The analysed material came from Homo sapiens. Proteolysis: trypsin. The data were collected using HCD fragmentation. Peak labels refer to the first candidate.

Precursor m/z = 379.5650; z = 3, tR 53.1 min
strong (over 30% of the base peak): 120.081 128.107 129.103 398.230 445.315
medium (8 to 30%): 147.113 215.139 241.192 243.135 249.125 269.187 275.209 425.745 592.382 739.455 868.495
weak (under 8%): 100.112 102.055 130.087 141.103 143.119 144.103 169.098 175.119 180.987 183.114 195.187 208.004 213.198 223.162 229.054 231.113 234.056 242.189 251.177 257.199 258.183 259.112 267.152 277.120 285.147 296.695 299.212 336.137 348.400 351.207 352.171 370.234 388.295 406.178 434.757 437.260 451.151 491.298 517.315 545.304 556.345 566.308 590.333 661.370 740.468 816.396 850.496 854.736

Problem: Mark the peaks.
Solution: 147.113: y1, 275.209: y2, 388.295: y3, 445.315: y4, 223.162: y4++, 592.382: y5, 296.695: y5++, 739.455: y6, 370.234: y6++, 868.495: y7, 434.757: y7++, 491.298: y8++, 269.187: b2, 398.230: b3, 545.304: b4, 129.103: y1-H2O, 130.087: y1-NH3, 257.199: y2-H2O, 258.183: y2-NH3, 850.496: y7-H2O, 425.745: y7-H2O++, 251.177: b2-H2O, 128.107: a1, 241.192: a2, 215.139: int(LE-CO), 242.189: int(LK), 243.135: int(LE), 249.125: int(EF-CO), 277.120: int(EF), 102.055: Imm-E, 120.081: Imm-F

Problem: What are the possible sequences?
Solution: (ac)-ILEFFGLKK
Confidence: probable
Runners-up: n/a

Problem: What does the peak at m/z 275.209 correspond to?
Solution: The m/z 275.209 peak is y2, meaning the last 2 residues (KK), charge 1+.